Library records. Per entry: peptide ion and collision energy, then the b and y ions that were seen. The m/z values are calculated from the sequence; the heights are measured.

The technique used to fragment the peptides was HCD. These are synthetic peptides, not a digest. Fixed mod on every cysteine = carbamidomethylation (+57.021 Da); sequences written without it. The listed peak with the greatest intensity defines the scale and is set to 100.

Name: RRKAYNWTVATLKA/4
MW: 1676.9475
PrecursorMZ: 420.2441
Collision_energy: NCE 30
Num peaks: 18
216.644 4 y4++
218.150 76 y2+
252.163 5 y5++
325.847 5 b7+++
331.234 32 y3+
359.530 12 b8+++
395.228 19 b6++
432.282 51 y4+
445.261 4 y8++
488.267 26 b7++
502.282 5 y9++
503.319 92 y5+
538.791 100 b8++
588.325 38 b9++
602.387 22 y6+
623.844 10 b10++
675.405 1 b5+
703.435 1 y7+

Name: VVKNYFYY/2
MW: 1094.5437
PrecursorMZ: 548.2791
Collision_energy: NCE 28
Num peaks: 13
182.081 100 y1+
199.144 15 b2+
327.239 1 b3+
345.145 42 y2+
376.211 5 b6++
441.282 4 b4+
457.742 3 b7++
492.213 1 y3+
604.345 12 b5+
751.414 46 b6+
897.414 58 y6+
914.477 31 b7+
996.483 12 y7+

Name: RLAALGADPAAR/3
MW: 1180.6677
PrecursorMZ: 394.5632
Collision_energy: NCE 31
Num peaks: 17
175.119 10 y1+
207.627 28 y4++
246.156 5 y2+
263.179 1 b5++
265.140 2 y5++
291.690 1 b6++
317.193 17 y3+
341.230 5 b3+
412.267 52 b4+
414.246 100 y4+
525.351 15 b5+
529.273 8 y5+
582.372 39 b6+
600.310 2 y6+
653.409 7 b7+
657.331 9 y7+
768.436 8 b8+

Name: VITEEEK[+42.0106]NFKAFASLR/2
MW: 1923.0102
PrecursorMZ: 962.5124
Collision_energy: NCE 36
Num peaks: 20
175.119 45 y1+
213.160 63 b2+
288.203 12 y2+
314.207 27 b3+
375.235 31 y3+
446.272 32 y4+
593.341 54 y5+
612.348 13 y10++
664.378 92 y6+
676.870 5 y11++
741.391 6 y12++
792.473 62 y7+
856.436 20 y14++
939.541 65 y8+
1053.584 100 y9+
1223.690 75 y10+
1352.732 53 y11+
1481.775 43 y12+
1610.817 20 y13+
1711.865 30 y14+

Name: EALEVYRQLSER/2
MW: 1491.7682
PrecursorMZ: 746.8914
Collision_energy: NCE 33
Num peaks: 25
175.119 100 y1+
201.087 52 b2+
304.162 8 y2+
314.171 26 b3+
391.194 18 y3+
394.722 3 y6++
443.214 26 b4+
476.254 8 y7++
495.256 2 b8++
504.278 13 y4+
525.788 63 y8++
542.282 9 b5+
590.309 6 y9++
632.336 26 y5+
646.852 10 y10++
682.370 77 y11++
705.345 2 b6+
788.437 2 y6+
861.446 12 b7+
951.501 3 y7+
989.505 7 b8+
1050.569 1 y8+
1102.589 12 b9+
1189.621 10 b10+
1318.664 46 b11+